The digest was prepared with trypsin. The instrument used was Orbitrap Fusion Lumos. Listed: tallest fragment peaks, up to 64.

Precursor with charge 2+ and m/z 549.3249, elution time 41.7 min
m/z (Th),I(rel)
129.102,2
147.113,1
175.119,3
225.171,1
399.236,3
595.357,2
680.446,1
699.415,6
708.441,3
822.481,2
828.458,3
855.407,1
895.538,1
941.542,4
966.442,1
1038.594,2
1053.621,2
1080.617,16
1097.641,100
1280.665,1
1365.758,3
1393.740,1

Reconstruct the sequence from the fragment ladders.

A precursor at m/z 549.3249 with charge 2+ means a neutral mass of 1096.635 Da.

Reading the y ions from the C-terminus, with water plus a proton (19.018) as the start:
y1 175.119: +156.101 = R
y? 699.415: +524.296 = an unread stretch
y? 828.458: +129.043 = E
y? 941.542: +113.084 = L/I
Last y -> MH+ (whole peptide): 156.10 = R

b series, N-terminal residue first, counted from a proton (1.007):
b? 399.236: +398.229 = an unread stretch
b? 595.357: +196.121 = a mass that would fit P + V
b? 708.441: +113.084 = L/I
b? 822.481: +114.040 = N
MH+ - H2O - last b ion: 257.15 = a mass that would fit E + K, or R + T

Joining the ladders at b 822.481 and y 175.119: 101.05 = T

What the steps support is RLE(196.121 Da)LNTR; they leave the rest open. L stands for leucine or isoleucine, which have the same mass.

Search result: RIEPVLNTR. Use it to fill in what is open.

PV weighs 196.121, for the gap of 196.121.
Its calculated mass is 1096.635 Da, and the precursor gives 1096.635.

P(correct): 99%
Marked peaks: 175.119 [y1] | 399.236 [b3] | 595.357 [b5] | 680.446 [a6] | 699.415 [y6] | 708.441 [b6] | 822.481 [b7] | 828.458 [y7] | 941.542 [y8] | 1097.641 [p]